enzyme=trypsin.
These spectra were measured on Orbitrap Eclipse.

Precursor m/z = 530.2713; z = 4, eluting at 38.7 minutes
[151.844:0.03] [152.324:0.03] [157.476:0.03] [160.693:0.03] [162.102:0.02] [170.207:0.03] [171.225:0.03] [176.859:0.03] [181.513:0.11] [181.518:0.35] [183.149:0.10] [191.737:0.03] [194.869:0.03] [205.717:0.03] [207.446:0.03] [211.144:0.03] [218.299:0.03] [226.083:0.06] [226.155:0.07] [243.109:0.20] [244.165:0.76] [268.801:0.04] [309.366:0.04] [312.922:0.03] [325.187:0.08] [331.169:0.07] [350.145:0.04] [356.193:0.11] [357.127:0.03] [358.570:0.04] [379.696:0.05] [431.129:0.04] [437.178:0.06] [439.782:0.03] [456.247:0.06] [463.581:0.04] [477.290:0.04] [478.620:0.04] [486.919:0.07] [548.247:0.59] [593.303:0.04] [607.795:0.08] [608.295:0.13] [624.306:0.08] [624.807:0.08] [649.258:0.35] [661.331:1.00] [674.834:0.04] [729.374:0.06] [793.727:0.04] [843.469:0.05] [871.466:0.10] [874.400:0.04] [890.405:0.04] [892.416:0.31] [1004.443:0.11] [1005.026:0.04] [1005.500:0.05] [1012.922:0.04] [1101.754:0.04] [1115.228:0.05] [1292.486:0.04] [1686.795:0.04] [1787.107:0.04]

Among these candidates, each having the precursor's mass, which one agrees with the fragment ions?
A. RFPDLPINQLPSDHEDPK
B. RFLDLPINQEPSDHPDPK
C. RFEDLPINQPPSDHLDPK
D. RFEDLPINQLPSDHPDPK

Answer: D
Matched fragment ions of the b and y series: 1 for A, 4 for B, 9 for C and 12 for D.

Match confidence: confident
Peaks accounted for: 661.331 b5, 244.165 y2, 548.247 b4, 649.258 internal PSDHPD, 892.416 y8, 243.109 internal NQ, 356.193 internal INQ, 871.466 b7, 183.149 internal LP-28, 624.807 y11^2 13C, 624.306 y11^2, 325.187 internal PIN, 226.155 y2-18, 331.169 b5^2, 729.374 y13^2, 437.178 internal PSDH, 456.247 y4, 379.696 b6^2, 843.469 a7, 1005.500 y9, 874.400 y8-18, 350.145 internal DHP, 593.303 y5, 211.144 internal LP